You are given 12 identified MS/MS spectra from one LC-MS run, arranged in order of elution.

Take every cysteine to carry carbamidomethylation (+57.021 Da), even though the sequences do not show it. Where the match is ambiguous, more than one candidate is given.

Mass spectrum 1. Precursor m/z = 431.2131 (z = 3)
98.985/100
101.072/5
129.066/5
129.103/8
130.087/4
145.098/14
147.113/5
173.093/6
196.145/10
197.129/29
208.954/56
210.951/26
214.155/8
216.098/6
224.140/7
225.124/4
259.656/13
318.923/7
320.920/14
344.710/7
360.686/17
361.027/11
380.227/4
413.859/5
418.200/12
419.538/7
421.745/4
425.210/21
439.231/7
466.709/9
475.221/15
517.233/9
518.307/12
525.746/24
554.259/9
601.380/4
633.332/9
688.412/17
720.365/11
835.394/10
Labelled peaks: 101.072 a1+, 129.103 y1-H2O+, 130.087 y1-NH3+, 147.113 y1+, 214.155 a2+, 224.140 b2-H2O+, 225.124 b2-NH3+, 259.656 y4++, 360.686 y6++, 418.200 y7++, 425.210 p-H2O+++, 439.231 b4-H2O+, 466.709 y8-NH3++, 475.221 y8++, 517.233 y9-NH3++, 518.307 y4+, 525.746 y9++, 554.259 b5-H2O+, 633.332 y5+, 720.365 y6+, 835.394 y7+
Potential peptides:
1. QLTNDSDNRTK (near certain, 99%)
Protein: Uncharacterized leukocidin-like protein 1 (SAV2004, Q99SN8)

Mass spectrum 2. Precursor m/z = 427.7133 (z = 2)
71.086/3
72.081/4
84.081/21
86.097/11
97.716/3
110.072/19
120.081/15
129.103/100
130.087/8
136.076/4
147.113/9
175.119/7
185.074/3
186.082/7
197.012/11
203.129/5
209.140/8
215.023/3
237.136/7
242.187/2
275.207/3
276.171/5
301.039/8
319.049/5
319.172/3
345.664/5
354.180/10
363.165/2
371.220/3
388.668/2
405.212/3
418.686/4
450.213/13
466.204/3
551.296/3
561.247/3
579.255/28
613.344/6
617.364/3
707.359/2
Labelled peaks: 84.081 Imm-K-NH3, 120.081 Imm-F, 175.119 y1+, 276.171 b2+, 319.172 y3+, 345.664 y6-NH3++, 354.180 y6++, 405.212 b3+, 450.213 y4+, 561.247 y5-H2O+, 579.255 y5+
Potential peptides:
1. FKEMGSR (near certain, 99%)

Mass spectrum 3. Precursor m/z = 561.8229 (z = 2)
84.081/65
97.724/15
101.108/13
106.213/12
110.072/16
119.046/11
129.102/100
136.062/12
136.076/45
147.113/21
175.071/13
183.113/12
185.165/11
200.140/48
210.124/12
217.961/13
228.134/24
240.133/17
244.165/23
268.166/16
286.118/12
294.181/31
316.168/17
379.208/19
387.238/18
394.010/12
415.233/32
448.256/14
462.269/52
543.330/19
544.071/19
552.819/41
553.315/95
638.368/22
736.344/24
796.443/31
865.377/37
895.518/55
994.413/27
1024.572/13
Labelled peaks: 84.081 Imm-K-NH3, 101.108 Imm-K, 110.072 Imm-H, 129.102 y1-H2O+, 147.113 y1+, 200.140 a2+, 210.124 b2-H2O+, 228.134 b2+, 244.165 y2+, 448.256 y8++, 552.819 p-H2O++, 553.315 p-NH3++, 638.368 y5+, 796.443 y7+, 895.518 y8+
Potential peptides:
1. QVVSAHRTPK (near certain, 99%)

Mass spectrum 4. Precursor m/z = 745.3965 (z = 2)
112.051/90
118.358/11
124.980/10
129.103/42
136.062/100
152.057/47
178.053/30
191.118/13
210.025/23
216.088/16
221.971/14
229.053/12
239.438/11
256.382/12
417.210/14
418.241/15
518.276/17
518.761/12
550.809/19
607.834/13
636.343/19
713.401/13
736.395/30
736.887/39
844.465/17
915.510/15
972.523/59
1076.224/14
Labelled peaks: 191.118 a2+, 418.241 y4+, 518.276 b6+, 550.809 y11++, 607.834 y13++, 636.343 y14++, 713.401 y7-NH3+, 736.395 p-H2O++, 736.887 p-NH3++, 844.465 y8+, 915.510 y9+, 972.523 y10+
Potential peptides:
1. AFGGGKGANQAIATAR (very likely, 90%)

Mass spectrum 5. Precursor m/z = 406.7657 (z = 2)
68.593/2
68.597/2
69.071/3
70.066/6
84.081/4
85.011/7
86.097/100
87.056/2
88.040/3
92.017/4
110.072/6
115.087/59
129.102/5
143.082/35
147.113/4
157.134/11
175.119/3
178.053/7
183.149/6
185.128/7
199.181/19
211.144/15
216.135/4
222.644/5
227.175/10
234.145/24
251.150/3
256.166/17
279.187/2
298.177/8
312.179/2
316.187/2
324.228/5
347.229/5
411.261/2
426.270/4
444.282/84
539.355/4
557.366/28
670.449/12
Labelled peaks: 70.066 Imm-P, 84.081 Imm-K-NH3, 86.097 Imm-L/I, 115.087 a2+, 129.102 y1-H2O+, 143.082 b2+, 147.113 y1+, 157.134 int AI-CO, 183.149 int LP-CO, 185.128 int AI, 199.181 int IL-CO, 211.144 int LP, 216.135 y2-H2O+, 222.644 y4++, 227.175 int IL, 234.145 y2+, 256.166 b3+, 279.187 y5++, 298.177 int PLS, 324.228 int ILP, 347.229 y3+, 411.261 int LPLS, 426.270 y4-H2O+, 444.282 y4+, 539.355 y5-H2O+, 557.366 y5+, 670.449 y6+
Potential peptides:
1. AAILPLSK (near certain, 99%)
Protein: Glycine--tRNA ligase (glyQS, P67034)

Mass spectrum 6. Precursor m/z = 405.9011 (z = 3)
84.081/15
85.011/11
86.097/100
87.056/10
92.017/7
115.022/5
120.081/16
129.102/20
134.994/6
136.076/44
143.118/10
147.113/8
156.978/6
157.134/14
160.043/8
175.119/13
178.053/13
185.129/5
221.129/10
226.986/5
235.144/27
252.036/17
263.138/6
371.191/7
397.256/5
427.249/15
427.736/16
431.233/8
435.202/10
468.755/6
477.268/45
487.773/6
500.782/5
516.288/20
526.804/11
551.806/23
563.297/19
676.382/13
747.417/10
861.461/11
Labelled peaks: 84.081 Imm-K-NH3, 86.097 Imm-L/I, 87.056 Imm-N, 157.134 a2+, 175.119 y1+, 185.129 b2+, 431.233 y7++, 435.202 y3+, 487.773 y8++, 516.288 y9++, 551.806 y10++, 563.297 y4+, 676.382 y5+, 747.417 y6+, 861.461 y7+
Potential peptides:
1. IAGLNAIKMER (near certain, 99%)

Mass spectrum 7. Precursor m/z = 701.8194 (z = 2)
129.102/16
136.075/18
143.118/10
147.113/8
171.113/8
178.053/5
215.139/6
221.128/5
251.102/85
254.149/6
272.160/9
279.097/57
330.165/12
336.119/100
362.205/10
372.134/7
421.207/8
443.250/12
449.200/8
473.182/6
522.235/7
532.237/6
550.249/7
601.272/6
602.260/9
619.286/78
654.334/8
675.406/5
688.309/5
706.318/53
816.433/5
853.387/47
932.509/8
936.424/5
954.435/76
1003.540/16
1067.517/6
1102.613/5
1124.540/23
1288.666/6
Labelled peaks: 129.102 y1-H2O+, 136.075 Imm-Y, 143.118 int GL-CO, 147.113 y1+, 171.113 int GL, 215.139 int LT, 251.102 a2+, 254.149 int GLT-H2O, 272.160 int GLT, 279.097 b2+, 336.119 b3+, 362.205 y3+, 372.134 int PCN, 421.207 a4+, 449.200 b4+, 473.182 int PCNT, 522.235 y4+, 532.237 b5-H2O+, 550.249 b5+, 601.272 y5-H2O+, 602.260 y5-NH3+, 619.286 y5+, 688.309 y6-H2O+, 706.318 y6+, 853.387 y7+, 936.424 y8-H2O+, 954.435 y8+, 1067.517 y9+, 1124.540 y10+
Potential peptides:
1. DYGLTFSPCNTK (near certain, 99%)
Protein: Aerobic glycerol-3-phosphate dehydrogenase (glpD, Q99UH2)

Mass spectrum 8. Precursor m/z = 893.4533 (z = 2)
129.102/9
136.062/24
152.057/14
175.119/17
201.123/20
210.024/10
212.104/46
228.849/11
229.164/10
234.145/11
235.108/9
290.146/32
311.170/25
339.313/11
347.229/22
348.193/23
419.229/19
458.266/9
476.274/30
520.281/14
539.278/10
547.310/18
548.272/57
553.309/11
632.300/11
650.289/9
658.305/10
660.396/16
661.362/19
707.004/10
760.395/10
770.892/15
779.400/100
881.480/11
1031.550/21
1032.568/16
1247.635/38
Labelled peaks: 175.119 y1+, 201.123 a2+, 290.146 y2+, 311.170 int PNV, 539.278 b5+, 632.300 y5+, 760.395 y6+, 770.892 y14-NH3++, 779.400 y14++, 1031.550 y9+, 1247.635 y11+
Potential peptides:
1. DIPNVSESALKNLDDR (very likely, 90%)
Protein: DNA-directed RNA polymerase subunit beta (rpoB, Q932F8)

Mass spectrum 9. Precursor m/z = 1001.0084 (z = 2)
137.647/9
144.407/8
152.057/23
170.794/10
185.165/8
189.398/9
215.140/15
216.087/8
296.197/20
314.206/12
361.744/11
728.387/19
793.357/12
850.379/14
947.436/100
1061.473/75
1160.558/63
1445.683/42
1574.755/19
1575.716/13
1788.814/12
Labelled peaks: 185.165 a2+, 215.140 int TL, 296.197 b3-H2O+, 314.206 b3+, 728.387 b7+, 793.357 y9+, 850.379 y10+, 947.436 y11+, 1061.473 y12+, 1160.558 y13+, 1445.683 y16+
Potential peptides:
1. IVTLEGDIVNPGGSMTGGGAR (very likely, 90%)

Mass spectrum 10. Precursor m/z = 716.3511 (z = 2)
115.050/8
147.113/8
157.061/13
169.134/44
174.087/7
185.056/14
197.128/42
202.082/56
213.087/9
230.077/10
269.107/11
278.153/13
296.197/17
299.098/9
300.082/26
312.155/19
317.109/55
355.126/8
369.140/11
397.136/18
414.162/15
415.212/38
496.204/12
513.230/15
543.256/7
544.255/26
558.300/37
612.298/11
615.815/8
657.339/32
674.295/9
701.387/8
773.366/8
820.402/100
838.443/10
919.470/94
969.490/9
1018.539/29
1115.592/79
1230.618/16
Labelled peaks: 147.113 y1+, 169.134 int PV-CO, 174.087 a2+, 185.056 b2-NH3+, 197.128 int PV, 202.082 b2+, 213.087 int DP, 230.077 int ND, 269.107 int HM, 278.153 y2+, 296.197 int PVV, 299.098 b3-H2O+, 300.082 b3-NH3+, 312.155 int DPV, 317.109 b3+, 397.136 b4-NH3+, 414.162 b4+, 415.212 y3+, 496.204 b5-NH3+, 513.230 b5+, 543.256 int YLEH, 544.255 y4+, 558.300 y9++, 612.298 b6+, 615.815 y10++, 657.339 y5+, 701.387 int PVVYLE, 820.402 y6+, 919.470 y7+, 1018.539 y8+, 1115.592 y9+, 1230.618 y10+
Potential peptides:
1. SNDPVVYLEHMK (near certain, 99%)

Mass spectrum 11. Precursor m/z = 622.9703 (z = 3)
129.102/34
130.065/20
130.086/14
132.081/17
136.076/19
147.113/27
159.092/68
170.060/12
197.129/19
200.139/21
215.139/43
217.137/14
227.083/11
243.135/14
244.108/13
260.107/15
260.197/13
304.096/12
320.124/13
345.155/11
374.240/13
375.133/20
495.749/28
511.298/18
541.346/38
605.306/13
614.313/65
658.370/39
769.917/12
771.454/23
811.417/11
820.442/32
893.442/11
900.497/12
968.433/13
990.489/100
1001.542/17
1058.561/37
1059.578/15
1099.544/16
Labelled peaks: 129.102 y1-H2O+, 130.086 y1-NH3+, 147.113 y1+, 159.092 Imm-W, 215.139 a2+, 243.135 b2+, 260.107 int GMA, 304.096 int DGM, 320.124 int FDG, 375.133 int DGMA, 495.749 y8++, 893.442 y7+, 990.489 y8+
Potential peptides:
1. ELFDGMAIPTSEDWKK (very likely, 90%)

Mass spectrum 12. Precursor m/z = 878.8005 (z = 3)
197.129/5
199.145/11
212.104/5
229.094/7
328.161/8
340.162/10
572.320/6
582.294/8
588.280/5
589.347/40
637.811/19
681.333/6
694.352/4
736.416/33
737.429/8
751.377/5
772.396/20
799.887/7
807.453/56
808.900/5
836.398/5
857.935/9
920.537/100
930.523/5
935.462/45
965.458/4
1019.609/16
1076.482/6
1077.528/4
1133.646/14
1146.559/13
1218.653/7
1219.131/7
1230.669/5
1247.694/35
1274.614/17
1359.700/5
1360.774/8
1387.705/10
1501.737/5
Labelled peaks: 199.145 b2+, 212.104 int PN, 229.094 int NN, 328.161 int NNV, 340.162 int PNQ, 572.320 y5-NH3+, 589.347 y5+, 637.811 b12++, 681.333 int PNQINN, 694.352 b13++, 736.416 y6+, 751.377 b14++, 772.396 b8+, 799.887 b15-NH3++, 807.453 y7+, 857.935 b16++, 920.537 y8+, 935.462 b9+, 1019.609 y9+, 1133.646 y10+, 1146.559 b11+, 1230.669 y11-NH3+, 1247.694 y11+, 1274.614 b12+, 1359.700 a13+, 1360.774 y12+, 1387.705 b13+, 1501.737 b14+
Potential peptides:
1. VVGTGRSDYPNQINNVLAFPGIFR (near certain, 99%)

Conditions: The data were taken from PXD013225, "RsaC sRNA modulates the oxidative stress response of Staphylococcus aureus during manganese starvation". The sample under study is from Staphylococcus aureus. The study examines how the atypical small RNA RsaC of Staphylococcus aureus controls the oxidative stress response, manganese import and nutritional immunity. Label-free proteomics compared cytoplasmic proteins of tested strains grown for 6 h in BHI or in manganese-depleted (chelex-treated) BHI with or without added MnCl2. Sample details: material: cytoplasmic proteins; method: label-free nanoLC-MS/MS. Enzymatic digestion was performed using trypsin.